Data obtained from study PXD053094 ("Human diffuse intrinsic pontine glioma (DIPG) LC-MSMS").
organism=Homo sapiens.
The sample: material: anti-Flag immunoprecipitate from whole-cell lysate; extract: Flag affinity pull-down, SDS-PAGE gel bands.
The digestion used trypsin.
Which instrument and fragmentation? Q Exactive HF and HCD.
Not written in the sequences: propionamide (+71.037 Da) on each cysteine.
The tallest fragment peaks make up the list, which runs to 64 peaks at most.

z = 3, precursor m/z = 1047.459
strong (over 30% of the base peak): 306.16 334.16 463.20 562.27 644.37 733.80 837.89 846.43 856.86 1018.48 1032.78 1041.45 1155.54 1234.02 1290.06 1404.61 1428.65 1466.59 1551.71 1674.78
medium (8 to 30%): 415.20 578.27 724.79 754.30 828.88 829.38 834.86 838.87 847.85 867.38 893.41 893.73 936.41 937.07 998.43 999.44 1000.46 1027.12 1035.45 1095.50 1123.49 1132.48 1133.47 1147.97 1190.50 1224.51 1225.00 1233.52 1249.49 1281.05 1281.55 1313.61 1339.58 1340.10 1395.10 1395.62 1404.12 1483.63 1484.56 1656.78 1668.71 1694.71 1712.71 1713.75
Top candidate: FWEVISDEHGIDPTGTYHGDSDLQLDR, carrying a calcium ion in place of two protons (+37.947 Da) at an undetermined site (confidence 90%)
Protein match: Tubulin beta chain (TUBB, P07437); Position in protein: 20-46; Taxon: Homo sapiens; Precursor neutral mass: 3139.355 Da
Interpreted peaks: 644.37 (y5) | 846.43 (y7 +SD) | 1018.48 (y9 +GD) | 1155.54 (y10 +H) | 578.27 (y10^2) | 1674.78 (y15) | 837.89 (y15^2) | 999.44 (y18^2 +GID[+37.9469]) | 1132.48 (y20^2 +EH) | 1233.52 (y22^2 +SD) | 1290.06 (y23^2 +I) | 1339.58 (y24^2 +V) | 936.41 (y25^3 +E) | 998.43 (y26^3 +W) | 334.16 (b2 +FW) | 463.20 (b3 +E) | 562.27 (b4 +V) | 1313.61 (b11) | 1466.59 (b12 +D[+37.9469]) | 733.80 (b12^2) | 1147.97 (b20^2) | 1483.63 (b26^2) | 828.88 (y15-H2O^2) | 829.38 (y15-NH3^2) | 1123.49 (y20-H2O^2) | 1224.51 (y22-H2O^2) | 1225.00 (y22-NH3^2) | 1281.05 (y23-H2O^2) | 1395.10 (y25-H2O^2) | 724.79 (b12-H2O^2) | 306.16 (a2) | 1041.45 (precursor-H2O^3) | 415.20 (int. WEV) | 1234.02 (y22^2 M+1) | 1281.55 (y23-H2O^2 M+1)